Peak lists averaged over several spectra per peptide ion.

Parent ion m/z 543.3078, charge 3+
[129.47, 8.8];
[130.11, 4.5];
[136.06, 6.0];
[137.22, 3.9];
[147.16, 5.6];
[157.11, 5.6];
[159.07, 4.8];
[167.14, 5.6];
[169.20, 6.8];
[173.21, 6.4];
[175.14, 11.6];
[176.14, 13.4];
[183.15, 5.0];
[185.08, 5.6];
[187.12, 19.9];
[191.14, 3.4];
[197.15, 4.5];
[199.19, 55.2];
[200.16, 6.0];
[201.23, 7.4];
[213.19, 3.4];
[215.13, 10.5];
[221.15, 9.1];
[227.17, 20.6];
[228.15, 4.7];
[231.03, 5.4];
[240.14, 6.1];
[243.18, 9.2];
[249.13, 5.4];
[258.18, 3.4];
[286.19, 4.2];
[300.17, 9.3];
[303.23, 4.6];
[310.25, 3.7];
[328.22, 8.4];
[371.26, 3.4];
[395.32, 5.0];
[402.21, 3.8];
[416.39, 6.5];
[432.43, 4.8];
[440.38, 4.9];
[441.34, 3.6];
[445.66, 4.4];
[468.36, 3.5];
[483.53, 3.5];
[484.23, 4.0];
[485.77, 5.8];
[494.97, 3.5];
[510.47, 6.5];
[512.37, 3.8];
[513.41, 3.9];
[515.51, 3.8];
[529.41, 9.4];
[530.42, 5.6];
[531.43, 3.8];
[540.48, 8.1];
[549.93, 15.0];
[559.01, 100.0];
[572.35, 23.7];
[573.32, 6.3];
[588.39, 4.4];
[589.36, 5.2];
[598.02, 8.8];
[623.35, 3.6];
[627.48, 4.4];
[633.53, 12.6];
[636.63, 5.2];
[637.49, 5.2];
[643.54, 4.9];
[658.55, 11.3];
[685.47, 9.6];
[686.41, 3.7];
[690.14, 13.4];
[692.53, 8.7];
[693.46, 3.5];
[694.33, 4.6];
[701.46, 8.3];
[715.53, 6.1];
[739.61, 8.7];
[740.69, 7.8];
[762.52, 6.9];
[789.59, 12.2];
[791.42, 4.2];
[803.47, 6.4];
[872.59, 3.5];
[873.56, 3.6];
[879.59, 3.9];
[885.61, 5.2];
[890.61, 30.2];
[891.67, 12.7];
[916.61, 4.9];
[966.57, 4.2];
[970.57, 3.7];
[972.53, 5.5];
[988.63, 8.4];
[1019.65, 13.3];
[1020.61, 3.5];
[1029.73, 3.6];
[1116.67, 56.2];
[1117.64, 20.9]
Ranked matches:
  LIEGVPETMELLRK (confidence 99%)
Mods: none | Formula: C72H126N18O22S | Monoisotopic mass: 1626.9015 Da | Backbone bonds with an ion: 10 of 13 | Residues the ladder does not order: E3-V5
Peak labels: 147.16 y1+, 199.19 a2+, 227.17 b2+, 303.23 y2+, 328.22 a3+, 416.39 y3+, 510.47 y8++, 512.37 b5+, 529.41 y4+, 549.93 y9-H2O++, 559.01 y9++, 598.02 b11-H2O++, 658.55 y5+, 692.53 y12-H2O++, 701.46 y12++, 789.59 y6+, 890.61 y7+, 891.67 y7+ isotope, 970.57 b9+, 1019.65 y8+, 1020.61 y8+ isotope, 1116.67 y9+, 1117.64 y9+ isotope

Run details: Source organism: Zea mays. Fragmented by HCD. Fragments were measured at unit resolution, so match them within 0.5 m/z.